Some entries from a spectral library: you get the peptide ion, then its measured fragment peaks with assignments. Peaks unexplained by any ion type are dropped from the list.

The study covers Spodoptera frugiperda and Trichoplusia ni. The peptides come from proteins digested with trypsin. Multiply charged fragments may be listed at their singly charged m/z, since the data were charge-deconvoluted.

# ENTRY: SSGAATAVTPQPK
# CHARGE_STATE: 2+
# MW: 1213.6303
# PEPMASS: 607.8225
m/z (Th)	norm. int.	annotation
129.066	9.2	int GA
214.083	17.6	b3-H2O
226.119	17.8	int PQ
232.093	33.6	b3
244.166	53.0	y2
374.166	9.3	b5
469.277	56.8	y4
570.328	44.7	y5
598.815	12.1	parent-H2O^2
669.395	40.3	y6
740.430	60.8	y7
841.484	100.0	y8
912.514	55.3	y9
1040.580	11.0	y11
P(correct): 99%

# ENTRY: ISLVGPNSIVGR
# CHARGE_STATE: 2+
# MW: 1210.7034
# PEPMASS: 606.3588
m/z (Th)	norm. int.	annotation
155.081	1.6	int GP
173.128	4.4	a2
175.119	1.8	y1
183.113	1.5	b2-H2O
185.164	6.4	int LV-CO
201.124	11.6	b2
213.161	3.6	int LV
232.141	1.9	y2
296.197	28.5	b3-H2O
314.207	5.5	b3
357.216	1.4	int SLVG
385.283	3.9	a4
391.710	1.1	y8-NH3^2
400.224	2.3	y8^2
413.280	1.5	b4
444.298	1.3	y4
449.764	1.6	y9^2
531.328	2.1	y5
742.419	41.7	y7
782.419	1.1	y8-NH3
799.442	100.0	y8
881.508	1.4	b9
898.509	36.8	y9
1011.583	8.4	y10
1098.625	8.3	y11
P(correct): 99%

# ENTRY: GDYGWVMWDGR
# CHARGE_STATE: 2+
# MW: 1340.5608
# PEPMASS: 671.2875
m/z (Th)	norm. int.	annotation
136.076	46.2	imm(Y)
158.093	2.0	y1-NH3
159.092	20.6	imm(W)
173.056	1.0	b2
175.119	3.1	y1
216.114	3.0	int GW-CO
221.092	3.5	int YG
232.141	32.9	y2
244.109	8.1	int GW
258.161	4.2	int WV-CO
286.155	2.3	int WV
302.114	2.3	int WD
318.109	1.6	b3-H2O
330.141	2.0	y3-NH3
336.119	5.2	b3
343.177	2.1	int GWV
347.170	9.0	y3
359.136	2.4	int WDG
365.145	2.3	a4
375.130	2.7	b4-H2O
393.140	8.1	b4
407.172	7.8	int YGW
516.219	3.1	y4-NH3
533.248	25.4	y4
551.225	10.8	a5
561.209	1.7	b5-H2O
579.221	8.5	b5
647.259	2.0	y5-NH3
650.295	2.2	a6
664.288	75.8	y5
678.292	3.7	b6
763.356	100.0	y6
932.410	1.5	y7-NH3
949.434	35.9	y7
1006.457	58.5	y8
1169.532	3.4	y9
P(correct): 99%

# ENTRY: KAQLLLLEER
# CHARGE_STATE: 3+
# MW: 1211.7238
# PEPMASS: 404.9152
m/z (Th)	norm. int.	annotation
158.093	6.5	y1-NH3
172.145	1.4	a2
175.119	24.0	y1
182.129	1.7	b2-H2O
199.181	7.6	int LL-CO
200.103	5.8	int AQ
200.139	3.8	b2
212.140	3.1	b4-H2O^2
214.156	1.7	int QL-CO
215.139	3.8	int LE-CO
227.175	4.4	int LL
242.150	7.6	int QL
243.134	4.0	int LE
286.150	2.4	y2-H2O
287.135	6.8	y2-NH3
304.162	44.6	y2
310.187	5.8	b3-H2O
311.170	6.4	b3-NH3
313.187	12.6	int AQL
325.224	2.5	b6-H2O^2
328.199	17.2	b3
355.232	5.7	int QLL
413.287	11.7	a4
415.194	7.9	y3-H2O
416.179	4.6	y3-NH3
423.271	5.6	b4-H2O
424.256	10.7	b4-NH3
433.205	62.8	y3
441.282	57.4	b4
468.319	1.2	int QLLL
526.372	13.3	a5
528.279	1.6	y4-H2O
529.264	3.9	y4-NH3
536.360	2.4	b5-H2O
537.341	6.5	b5-NH3
546.289	100.0	y4
554.367	47.4	b5
639.456	5.1	a6
641.361	1.2	y5-H2O
650.429	1.5	b6-NH3
659.373	63.2	y5
667.452	17.3	b6
772.460	3.4	y6
P(correct): 99%

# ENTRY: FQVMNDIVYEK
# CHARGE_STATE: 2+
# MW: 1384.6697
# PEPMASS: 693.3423
m/z (Th)	norm. int.	annotation
120.081	19.3	imm(F)
147.114	3.0	y1
258.143	2.3	y2-H2O
259.109	5.8	b2-NH3
276.134	23.7	b2
375.201	3.3	b3
439.220	8.5	y3
538.290	6.5	y4
610.804	2.3	y10-H2O^2
651.373	3.1	y5
748.400	100.0	y6-H2O
880.442	6.7	y7
1011.483	18.4	y8
1221.589	4.8	y10-NH3
P(correct): 99%